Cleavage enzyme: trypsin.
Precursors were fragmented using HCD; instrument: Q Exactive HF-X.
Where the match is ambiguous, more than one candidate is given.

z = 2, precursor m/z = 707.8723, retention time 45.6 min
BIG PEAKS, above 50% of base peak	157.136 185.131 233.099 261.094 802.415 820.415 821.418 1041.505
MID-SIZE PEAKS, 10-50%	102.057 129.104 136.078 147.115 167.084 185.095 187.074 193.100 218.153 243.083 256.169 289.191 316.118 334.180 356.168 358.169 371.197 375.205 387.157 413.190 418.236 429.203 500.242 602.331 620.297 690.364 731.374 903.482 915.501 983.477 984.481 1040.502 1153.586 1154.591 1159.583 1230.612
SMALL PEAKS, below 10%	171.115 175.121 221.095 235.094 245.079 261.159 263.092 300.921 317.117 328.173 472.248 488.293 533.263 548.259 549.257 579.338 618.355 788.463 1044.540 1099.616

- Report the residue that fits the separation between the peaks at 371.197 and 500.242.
  The difference is 129.045, which corresponds to glutamate (E), residue mass 129.043.

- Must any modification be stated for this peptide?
  No modifications to list.

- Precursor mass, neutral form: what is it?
  First m/z − 1.00728, then × 2: 1413.730 Da.

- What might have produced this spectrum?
    AIADEIAENINNK 99%

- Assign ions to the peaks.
  imm. E at 102.057 | y1-H2O at 129.104 | y1 at 147.115 | a2 at 157.136 | b2 at 185.131 | b3 at 256.169 | y2 at 261.159 | ADE internal at 316.118 | b4 at 371.197 | y3 at 375.205 | IADE internal at 429.203 | a5 at 472.248 | y4 at 488.293 | b5 at 500.242 | y5 at 602.331 | y6 at 731.374 | y7 at 802.415 | y8 at 915.501 | y9 at 1044.540 | b11 at 1154.591 | y10 at 1159.583 | y11 at 1230.612
Probable second peptide in the scan: EMLGYLSSDEAAK, charge 2, m/z 707.34; its peaks: y2 at 218.153 | b2 at 261.094 | y3 at 289.191 | y4 at 418.236 | y5 at 533.263 | y6 at 620.297 | y8 at 820.415 | y9 at 983.477 | y10 at 1040.502 | y11 at 1153.586